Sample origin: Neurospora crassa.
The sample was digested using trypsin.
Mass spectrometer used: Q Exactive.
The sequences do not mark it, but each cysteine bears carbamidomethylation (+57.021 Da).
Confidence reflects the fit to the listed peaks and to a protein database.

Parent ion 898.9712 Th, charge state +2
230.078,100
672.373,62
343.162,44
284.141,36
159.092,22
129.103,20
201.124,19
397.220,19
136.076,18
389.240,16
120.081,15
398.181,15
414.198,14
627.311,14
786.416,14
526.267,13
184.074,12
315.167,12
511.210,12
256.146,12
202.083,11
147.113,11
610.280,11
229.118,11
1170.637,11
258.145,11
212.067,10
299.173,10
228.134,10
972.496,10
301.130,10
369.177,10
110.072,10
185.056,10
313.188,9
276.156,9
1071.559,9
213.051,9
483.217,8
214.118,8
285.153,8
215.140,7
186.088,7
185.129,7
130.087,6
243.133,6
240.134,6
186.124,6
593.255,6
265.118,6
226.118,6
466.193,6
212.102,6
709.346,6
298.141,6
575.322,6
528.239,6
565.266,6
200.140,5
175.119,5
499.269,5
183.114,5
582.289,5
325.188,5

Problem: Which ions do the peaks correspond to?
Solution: 147.113 -> y1 +K | 276.156 -> y2 +E | 389.240 -> y3 +I | 575.322 -> y4 +W | 672.373 -> y5 +P | 786.416 -> y6 +N | 972.496 -> y7 +W | 1071.559 -> y8 +V | 1170.637 -> y9 +V | 230.078 -> b2 +DN | 343.162 -> b3 +L | 414.198 -> b4 +A | 528.239 -> b5 +N | 627.311 -> b6 +V | 129.103 -> y1-H2O | 130.087 -> y1-NH3 | 258.145 -> y2-H2O | 212.067 -> b2-H2O | 213.051 -> b2-NH3 | 610.280 -> b6-NH3 | 709.346 -> b7-NH3 | 202.083 -> a2 | 315.167 -> a3 | 185.129 -> internal LA | 186.088 -> internal AN | 186.124 -> internal NV-CO | 200.140 -> internal NL-CO | 212.102 -> internal NP | 214.118 -> internal NV | 215.140 -> internal IE-CO | 228.134 -> internal NL | 243.133 -> internal IE | 256.146 -> internal PW-CO | 284.141 -> internal PW | 299.173 -> internal NLA | 301.130 -> internal WN | 313.188 -> internal NVV | 398.181 -> internal WNP | 499.269 -> internal VVWN | 526.267 -> internal PWIE | 159.092 -> W immonium

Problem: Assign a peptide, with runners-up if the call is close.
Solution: DNLANVVVWNPWIEK
Posterior probability: 99%

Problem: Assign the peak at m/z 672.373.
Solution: The annotation at m/z 672.373 is y5, which stands for the last 5 residues (PWIEK), charge 1+.

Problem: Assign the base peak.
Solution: m/z 230.078 is identified as b2, representing the first 2 residues (DN), charge 1+.

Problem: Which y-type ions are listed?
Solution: y1, y2, y3, y4, y5, y6, y7, y8 and y9.